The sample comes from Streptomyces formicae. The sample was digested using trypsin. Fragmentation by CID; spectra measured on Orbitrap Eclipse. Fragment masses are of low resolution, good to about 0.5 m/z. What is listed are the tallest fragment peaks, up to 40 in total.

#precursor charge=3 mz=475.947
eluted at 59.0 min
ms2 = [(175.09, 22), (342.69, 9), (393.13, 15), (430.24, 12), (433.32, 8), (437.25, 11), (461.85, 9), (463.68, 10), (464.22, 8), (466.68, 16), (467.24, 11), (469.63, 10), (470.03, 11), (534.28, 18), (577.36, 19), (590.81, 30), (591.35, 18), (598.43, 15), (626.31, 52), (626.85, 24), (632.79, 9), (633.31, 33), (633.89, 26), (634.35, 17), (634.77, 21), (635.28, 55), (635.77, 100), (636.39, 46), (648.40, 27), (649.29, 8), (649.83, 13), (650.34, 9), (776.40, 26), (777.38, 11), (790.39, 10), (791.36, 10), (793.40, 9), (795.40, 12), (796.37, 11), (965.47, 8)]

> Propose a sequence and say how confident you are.
  (+304.21)-RPGYAFALAR [very strong]

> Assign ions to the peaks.
175.09 = y1 | 430.24 = y4 | 433.32 = a1 | 470.03 = prec-18(3+) | 534.28 = b7(2+) | 577.36 = y5 | 590.81 = b8(2+) | 598.43 = b3-17 | 626.31 = b9(2+) | 648.40 = y6 | 649.29 = y6 isotope | 965.47 = y9

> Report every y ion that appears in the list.
y1, y4, y5, y6 and y9.

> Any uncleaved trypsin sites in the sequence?
The peptide contains none.

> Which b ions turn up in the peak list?
b7, b8 and b9.

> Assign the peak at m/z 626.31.
At m/z 626.31: b9(2+), corresponding to the first 9 residues (RPGYAFALA), charge 2+.